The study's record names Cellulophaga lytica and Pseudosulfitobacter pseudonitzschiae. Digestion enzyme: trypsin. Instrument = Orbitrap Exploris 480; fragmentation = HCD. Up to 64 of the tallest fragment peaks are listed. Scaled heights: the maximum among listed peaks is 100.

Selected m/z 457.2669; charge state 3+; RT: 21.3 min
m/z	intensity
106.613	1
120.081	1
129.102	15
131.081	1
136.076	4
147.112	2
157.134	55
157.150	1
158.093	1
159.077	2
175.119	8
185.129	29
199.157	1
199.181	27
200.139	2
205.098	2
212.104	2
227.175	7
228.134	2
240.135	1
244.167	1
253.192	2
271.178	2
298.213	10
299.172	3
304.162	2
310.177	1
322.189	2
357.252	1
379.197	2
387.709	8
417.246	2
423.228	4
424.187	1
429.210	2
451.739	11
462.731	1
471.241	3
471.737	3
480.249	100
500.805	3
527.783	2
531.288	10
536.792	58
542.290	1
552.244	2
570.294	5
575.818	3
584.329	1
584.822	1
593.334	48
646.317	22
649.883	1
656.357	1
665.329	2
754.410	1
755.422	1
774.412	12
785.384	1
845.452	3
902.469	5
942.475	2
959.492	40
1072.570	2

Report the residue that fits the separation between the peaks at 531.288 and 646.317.
The spacing of 115.029 matches aspartate (D), whose residue mass is 115.027.

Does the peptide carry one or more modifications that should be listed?
The answer is no.

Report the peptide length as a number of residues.
It has 13 residues.

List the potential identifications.
AILIGGAKDNLER - almost certain

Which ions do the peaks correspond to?
480.25 = y9²⁺ | 536.79 = y10²⁺ | 157.13 = a2 | 593.33 = y11²⁺ | 959.49 = y9 | 185.13 = b2 | 199.18 = internal IL-CO | 646.32 = y5 | 774.41 = y6 | 451.74 = y8²⁺ | 298.21 = b3 | 531.29 = y4 | 175.12 = y1 | 387.71 = y6²⁺ | 227.18 = internal IL | 902.47 = y8 | 423.23 = y7²⁺ | 845.45 = y7 | 471.74 = y9-NH3²⁺ | 471.24 = y9-H2O²⁺ | 299.17 = internal IGGA | 1072.57 = y10 | 304.16 = y2 | 379.20 = y6-NH3²⁺ | 429.21 = internal AKDN | 417.25 = y3 | 228.13 = internal NL | 200.14 = internal AK | 527.78 = y10-H2O²⁺ | 584.33 = y11-H2O²⁺ | 158.09 = y1-NH3 | 584.82 = y11-NH3²⁺

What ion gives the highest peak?
m/z 480.249 is assigned as y9²⁺, that is, the last 9 residues (GGAKDNLER), charge 2+.